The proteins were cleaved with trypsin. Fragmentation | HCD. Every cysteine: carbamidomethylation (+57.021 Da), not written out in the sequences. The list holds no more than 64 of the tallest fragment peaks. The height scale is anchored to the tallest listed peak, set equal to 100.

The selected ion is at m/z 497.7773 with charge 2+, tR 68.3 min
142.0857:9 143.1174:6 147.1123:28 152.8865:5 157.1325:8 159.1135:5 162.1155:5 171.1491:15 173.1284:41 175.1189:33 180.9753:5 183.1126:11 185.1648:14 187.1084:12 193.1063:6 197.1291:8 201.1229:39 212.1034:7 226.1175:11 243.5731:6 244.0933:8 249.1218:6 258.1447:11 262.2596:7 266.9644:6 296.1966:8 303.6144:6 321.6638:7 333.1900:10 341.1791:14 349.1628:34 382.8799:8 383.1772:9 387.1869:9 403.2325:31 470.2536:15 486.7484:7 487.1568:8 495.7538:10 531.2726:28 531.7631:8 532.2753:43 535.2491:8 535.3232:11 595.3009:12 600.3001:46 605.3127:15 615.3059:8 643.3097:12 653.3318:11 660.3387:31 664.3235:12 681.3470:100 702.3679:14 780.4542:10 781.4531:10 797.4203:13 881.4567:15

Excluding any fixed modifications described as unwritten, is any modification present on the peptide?
Modifications to report: none.

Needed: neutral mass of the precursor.
(m/z − 1.00728) × 2 = 993.540 Da.

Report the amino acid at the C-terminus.
Residue: lysine (K).

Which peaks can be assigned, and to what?
y1 +K (147.1123), y2 +W (333.1900), y3 +H (470.2536), y5 +PN (681.3470), y5++ (341.1791), y7 +SL (881.4567), b2 +LS (201.1229), y5-NH3 (664.3235), b2-H2O (183.1126), b3-H2O (296.1966), a2 (173.1284), int. PNH (349.1628)

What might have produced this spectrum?
#1 LSLPNHWK	secure, 99%

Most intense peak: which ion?
m/z 681.3470: y5, the last 5 residues (PNHWK), charge 1+.

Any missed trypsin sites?
Count: 0.

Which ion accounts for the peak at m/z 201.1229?
Identity of m/z 201.1229: b2 - the first 2 residues (LS), charge 1+.

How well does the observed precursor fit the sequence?
The deviation from the calculated m/z of 497.7771 is +0.4 ppm.